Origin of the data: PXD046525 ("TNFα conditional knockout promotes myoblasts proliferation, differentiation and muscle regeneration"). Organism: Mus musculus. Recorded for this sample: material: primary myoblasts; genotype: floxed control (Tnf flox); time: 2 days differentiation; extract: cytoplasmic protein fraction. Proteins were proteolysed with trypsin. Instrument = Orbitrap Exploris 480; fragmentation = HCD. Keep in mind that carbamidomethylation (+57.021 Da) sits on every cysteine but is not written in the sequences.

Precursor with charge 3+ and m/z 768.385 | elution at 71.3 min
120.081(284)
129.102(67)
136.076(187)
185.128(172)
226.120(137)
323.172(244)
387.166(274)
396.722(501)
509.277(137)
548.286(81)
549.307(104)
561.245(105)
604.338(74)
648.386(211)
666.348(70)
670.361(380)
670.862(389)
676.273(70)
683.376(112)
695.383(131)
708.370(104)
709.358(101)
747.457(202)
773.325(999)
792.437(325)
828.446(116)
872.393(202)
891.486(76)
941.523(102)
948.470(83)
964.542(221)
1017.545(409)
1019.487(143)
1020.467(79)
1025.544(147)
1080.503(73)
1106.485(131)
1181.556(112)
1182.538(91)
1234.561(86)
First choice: LAVSSELQIQQSFVPDECPR
Chance of being right: 0.90
Monoisotopic mass: 2302.1263 Da | Share of listed intensity explained: 34% | Backbone bonds with an ion: 9 of 19 | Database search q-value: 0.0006 | Protein match: Peptidyl-prolyl cis-trans isomerase FKBP9 (Fkbp9, Q9Z247) | Location: 30-49 | Taxon: Mus musculus | Specificity: one end was not made by the enzyme | Order not fixed by the main ion series: L1-A2, V3-Q8, S12-F13, E17-R20
Peaks accounted for:
- 120.081: imm F
- 185.128: b2
- 387.166: y6²⁺
- 561.245: y4
- 676.273: y5
- 773.325: y6
- 828.446: b8
- 872.393: y7
- 941.523: b9
- 1106.485: y9
- 1234.561: y10